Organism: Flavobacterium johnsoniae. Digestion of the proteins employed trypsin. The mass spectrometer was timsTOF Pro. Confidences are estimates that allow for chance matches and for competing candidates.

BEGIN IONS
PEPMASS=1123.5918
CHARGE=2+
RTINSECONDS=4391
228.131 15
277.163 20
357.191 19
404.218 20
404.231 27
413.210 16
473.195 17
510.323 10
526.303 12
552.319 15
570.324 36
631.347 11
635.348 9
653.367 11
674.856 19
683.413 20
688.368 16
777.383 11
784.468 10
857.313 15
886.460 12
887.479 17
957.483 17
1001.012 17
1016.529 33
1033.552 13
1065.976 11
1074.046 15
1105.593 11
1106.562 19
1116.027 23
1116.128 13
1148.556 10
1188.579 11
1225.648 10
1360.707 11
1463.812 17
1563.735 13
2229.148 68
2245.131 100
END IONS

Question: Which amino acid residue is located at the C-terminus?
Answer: Arginine (R).

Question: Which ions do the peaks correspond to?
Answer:
m/z 404.231: y3
m/z 631.347: y5
m/z 688.368: y6
m/z 886.460: y8
m/z 1033.552: y9
m/z 1148.556: y10
m/z 1074.046: y19++
m/z 228.131: b2
m/z 570.324: b5
m/z 683.413: b6
m/z 784.468: b7
m/z 1360.707: b12
m/z 1016.529: y9-NH3
m/z 1001.012: y18-H2O++
m/z 552.319: b5-H2O
m/z 413.210: GNIQ internal

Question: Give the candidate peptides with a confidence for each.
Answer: VQQTILTSNLDFPTGNIQTR (0.99)

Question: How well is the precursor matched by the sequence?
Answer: -0.5 ppm, based on a calculated m/z of 1123.5924.